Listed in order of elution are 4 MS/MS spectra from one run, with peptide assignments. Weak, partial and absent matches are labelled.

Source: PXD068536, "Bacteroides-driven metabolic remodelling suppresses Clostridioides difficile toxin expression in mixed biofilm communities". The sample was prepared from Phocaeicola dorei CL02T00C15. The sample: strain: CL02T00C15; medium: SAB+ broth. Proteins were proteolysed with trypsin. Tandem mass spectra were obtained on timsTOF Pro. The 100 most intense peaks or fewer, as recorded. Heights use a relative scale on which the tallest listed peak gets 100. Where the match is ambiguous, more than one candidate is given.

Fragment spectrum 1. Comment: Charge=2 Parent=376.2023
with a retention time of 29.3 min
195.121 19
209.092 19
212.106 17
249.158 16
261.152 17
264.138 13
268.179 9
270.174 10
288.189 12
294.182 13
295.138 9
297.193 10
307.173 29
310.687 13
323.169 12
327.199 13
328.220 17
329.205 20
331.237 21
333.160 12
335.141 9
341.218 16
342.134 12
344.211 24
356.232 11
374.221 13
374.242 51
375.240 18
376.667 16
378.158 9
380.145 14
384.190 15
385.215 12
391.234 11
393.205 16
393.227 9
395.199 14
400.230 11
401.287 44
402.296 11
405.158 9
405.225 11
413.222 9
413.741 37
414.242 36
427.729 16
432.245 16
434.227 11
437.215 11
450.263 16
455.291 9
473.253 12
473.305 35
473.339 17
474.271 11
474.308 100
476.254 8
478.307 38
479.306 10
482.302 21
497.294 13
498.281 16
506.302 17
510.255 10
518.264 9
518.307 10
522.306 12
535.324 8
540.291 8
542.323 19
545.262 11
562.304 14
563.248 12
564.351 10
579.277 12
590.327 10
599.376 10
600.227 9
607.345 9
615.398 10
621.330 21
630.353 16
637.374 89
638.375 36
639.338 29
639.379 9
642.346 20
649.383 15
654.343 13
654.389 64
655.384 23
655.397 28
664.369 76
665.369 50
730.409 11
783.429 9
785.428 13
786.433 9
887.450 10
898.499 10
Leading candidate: SGEFAIK (leaning)
Explained peaks: 331.24 (y3) | 478.31 (y4) | 479.31 (y4 M+1) | 590.33 (y5-NH3) | 607.35 (y5) | 664.37 (y6) | 665.37 (y6 M+1)

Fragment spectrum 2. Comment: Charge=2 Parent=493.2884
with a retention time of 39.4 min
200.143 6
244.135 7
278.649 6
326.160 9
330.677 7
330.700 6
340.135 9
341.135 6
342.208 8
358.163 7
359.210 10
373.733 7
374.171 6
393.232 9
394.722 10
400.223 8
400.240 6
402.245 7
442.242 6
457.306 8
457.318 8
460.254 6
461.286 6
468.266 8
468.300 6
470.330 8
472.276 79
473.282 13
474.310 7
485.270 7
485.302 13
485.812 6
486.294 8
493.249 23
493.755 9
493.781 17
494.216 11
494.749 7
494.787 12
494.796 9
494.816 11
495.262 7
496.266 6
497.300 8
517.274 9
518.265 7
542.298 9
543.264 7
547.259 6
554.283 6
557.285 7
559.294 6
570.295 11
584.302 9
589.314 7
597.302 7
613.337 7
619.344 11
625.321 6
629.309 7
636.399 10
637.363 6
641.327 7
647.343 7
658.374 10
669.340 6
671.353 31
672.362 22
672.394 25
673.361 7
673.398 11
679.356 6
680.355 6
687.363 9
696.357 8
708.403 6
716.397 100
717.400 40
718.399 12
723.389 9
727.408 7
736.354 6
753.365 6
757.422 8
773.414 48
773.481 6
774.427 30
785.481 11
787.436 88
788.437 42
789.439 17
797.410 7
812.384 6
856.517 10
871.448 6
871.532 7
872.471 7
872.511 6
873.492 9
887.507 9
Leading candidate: EALSDLPIK (tentative)
Explained peaks: 470.33 (y4) | 629.31 (b6) | 672.39 (y6) | 673.40 (y6 M+1) | 785.48 (y7) | 856.52 (y8)

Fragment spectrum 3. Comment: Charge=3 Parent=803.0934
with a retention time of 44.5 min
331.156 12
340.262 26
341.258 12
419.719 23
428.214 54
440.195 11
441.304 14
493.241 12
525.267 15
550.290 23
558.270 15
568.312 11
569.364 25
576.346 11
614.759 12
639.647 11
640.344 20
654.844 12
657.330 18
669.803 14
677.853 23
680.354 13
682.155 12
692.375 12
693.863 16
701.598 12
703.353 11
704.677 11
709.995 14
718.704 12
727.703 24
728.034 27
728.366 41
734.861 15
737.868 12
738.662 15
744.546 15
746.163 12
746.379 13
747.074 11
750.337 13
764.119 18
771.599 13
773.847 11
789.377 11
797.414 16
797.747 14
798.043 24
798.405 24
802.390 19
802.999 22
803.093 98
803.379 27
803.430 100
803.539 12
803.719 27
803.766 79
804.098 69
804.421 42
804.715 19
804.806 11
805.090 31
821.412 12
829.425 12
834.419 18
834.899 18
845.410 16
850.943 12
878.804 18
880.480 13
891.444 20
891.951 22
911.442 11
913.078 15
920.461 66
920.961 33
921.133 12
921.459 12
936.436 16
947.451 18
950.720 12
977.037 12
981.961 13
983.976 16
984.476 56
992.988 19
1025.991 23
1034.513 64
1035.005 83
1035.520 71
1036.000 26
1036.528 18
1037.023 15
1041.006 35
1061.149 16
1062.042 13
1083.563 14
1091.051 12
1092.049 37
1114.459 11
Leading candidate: no peptide assigned

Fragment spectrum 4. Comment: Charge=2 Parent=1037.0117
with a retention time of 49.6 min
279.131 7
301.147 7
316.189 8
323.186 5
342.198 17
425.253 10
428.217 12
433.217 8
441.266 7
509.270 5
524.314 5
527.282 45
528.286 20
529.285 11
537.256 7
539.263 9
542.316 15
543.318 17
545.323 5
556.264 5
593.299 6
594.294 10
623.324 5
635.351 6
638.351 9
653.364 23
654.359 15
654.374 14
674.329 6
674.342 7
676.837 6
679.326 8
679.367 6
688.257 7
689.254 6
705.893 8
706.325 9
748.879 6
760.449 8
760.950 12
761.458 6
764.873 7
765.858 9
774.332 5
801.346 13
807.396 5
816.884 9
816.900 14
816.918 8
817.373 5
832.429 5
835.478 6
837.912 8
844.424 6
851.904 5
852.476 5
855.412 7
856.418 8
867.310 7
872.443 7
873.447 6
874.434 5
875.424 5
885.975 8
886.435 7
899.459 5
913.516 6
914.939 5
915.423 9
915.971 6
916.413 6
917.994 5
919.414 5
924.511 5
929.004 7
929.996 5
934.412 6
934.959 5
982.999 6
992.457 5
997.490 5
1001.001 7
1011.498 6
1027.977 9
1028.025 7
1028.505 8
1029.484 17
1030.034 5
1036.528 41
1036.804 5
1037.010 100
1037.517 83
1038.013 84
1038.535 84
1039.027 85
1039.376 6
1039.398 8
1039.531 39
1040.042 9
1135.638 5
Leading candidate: unknown